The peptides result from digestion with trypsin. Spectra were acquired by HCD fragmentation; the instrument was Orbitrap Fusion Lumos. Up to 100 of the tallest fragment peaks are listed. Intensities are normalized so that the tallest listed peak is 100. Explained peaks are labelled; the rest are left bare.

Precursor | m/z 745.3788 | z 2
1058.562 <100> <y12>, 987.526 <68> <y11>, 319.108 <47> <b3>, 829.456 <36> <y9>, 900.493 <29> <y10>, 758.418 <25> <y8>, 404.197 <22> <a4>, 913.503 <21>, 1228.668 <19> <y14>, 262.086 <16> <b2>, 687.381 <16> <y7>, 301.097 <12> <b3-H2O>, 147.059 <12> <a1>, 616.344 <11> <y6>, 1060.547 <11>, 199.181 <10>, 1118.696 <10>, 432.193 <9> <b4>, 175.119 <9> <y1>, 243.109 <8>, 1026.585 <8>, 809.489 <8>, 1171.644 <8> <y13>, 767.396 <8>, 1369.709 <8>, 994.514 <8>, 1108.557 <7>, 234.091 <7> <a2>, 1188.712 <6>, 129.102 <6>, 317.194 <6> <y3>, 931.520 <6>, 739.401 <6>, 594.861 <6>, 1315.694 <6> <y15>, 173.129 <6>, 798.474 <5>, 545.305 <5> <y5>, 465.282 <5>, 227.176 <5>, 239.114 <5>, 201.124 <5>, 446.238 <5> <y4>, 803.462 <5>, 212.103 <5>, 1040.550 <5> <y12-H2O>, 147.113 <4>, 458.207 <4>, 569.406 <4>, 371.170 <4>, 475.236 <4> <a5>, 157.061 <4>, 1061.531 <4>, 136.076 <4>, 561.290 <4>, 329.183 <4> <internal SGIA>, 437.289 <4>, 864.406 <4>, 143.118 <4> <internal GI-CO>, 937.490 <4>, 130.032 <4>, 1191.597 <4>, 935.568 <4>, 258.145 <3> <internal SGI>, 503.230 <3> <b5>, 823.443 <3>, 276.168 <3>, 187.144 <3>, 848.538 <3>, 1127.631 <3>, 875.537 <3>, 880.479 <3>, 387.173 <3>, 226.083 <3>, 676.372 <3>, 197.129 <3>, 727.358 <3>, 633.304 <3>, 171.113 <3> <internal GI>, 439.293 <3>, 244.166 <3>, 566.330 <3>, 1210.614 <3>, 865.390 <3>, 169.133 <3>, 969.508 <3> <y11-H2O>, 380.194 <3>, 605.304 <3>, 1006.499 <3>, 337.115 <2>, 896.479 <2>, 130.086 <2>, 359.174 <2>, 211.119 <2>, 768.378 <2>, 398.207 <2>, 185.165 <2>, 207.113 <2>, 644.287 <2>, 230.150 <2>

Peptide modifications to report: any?
Yes, specifically propionamide on C1.

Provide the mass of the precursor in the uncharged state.
1488.743 Da, from (m/z − 1.00728) × 2.

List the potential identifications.
  C[Propionamide]SGIASAAAAAVEAAR - very likely

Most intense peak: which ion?
m/z 1058.562: y12, the last 12 residues (ASAAAAAVEAAR), charge 1+.